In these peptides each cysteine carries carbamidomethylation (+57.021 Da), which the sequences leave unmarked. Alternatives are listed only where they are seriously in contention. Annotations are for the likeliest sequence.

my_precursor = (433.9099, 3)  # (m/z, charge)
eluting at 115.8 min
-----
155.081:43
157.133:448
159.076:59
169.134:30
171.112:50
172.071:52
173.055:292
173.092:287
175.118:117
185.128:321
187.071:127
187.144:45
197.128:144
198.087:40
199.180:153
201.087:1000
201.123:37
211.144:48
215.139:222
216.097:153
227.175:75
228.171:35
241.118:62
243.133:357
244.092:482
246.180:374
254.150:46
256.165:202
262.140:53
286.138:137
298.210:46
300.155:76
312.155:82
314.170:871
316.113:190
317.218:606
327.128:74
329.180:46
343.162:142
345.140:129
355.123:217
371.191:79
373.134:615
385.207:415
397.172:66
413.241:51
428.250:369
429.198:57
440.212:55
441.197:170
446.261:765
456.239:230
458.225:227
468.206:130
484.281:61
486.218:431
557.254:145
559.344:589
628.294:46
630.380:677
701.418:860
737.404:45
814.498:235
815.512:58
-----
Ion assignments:
- y2 +VK, 246.180
- y3 +A, 317.218
- y4 +E, 446.261
- y5 +I, 559.344
- y6 +A, 630.380
- y7 +A, 701.418
- y8 +L, 814.498
- b2 +GD, 173.055
- b3 +A, 244.092
- b4 +E, 373.134
- b5 +I, 486.218
- y2-H2O, 228.171
- y4-H2O, 428.250
- b4-H2O, 355.123
- b5-H2O, 468.206
- a3, 216.097
- a4, 345.140
- a5, 458.225
- internal LA-CO, 157.133
- internal DA-CO, 159.076
- internal AV, 171.112
- internal AE-CO, 173.092
- internal LA, 185.128
- internal DA, 187.071
- internal IL-CO, 199.180
- internal AE, 201.087
- internal EI-CO, 215.139
- internal IL, 227.175
- internal EI, 243.133
- internal LAA, 256.165
- internal ILA, 298.210
- internal EAV, 300.155
- internal AEI, 314.170
- internal DAE, 316.113
- internal AAIE, 385.207
- internal IEAV, 413.241
- internal DAEI, 429.198
Proposed sequence: GDAEILAAIEAVK (very high)
PTMs: none
Chemical formula: C57H98N14O20
Monoisotopic mass: 1298.7082 Da
Cleavages seen: 10 of 12
Protein match: Isocitrate dehydrogenase [NADP] (icd, Q5LKR6)
Protein positions: 311-323
Protein's organism: Ruegeria pomeroyi
Measured neutral mass: 1298.708 Da

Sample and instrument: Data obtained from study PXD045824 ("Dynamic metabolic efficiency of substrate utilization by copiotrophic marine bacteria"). Organisms in this study: Alteromonas macleodii and Ruegeria pomeroyi DSS-3. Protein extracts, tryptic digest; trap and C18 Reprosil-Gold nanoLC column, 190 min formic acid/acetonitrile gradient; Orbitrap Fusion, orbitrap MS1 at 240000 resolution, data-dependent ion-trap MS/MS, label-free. Experimental condition: strain: DSS-3; material: cells; medium: acetate. The enzyme used for digestion was trypsin. Measurements were performed with Orbitrap Fusion as the instrument.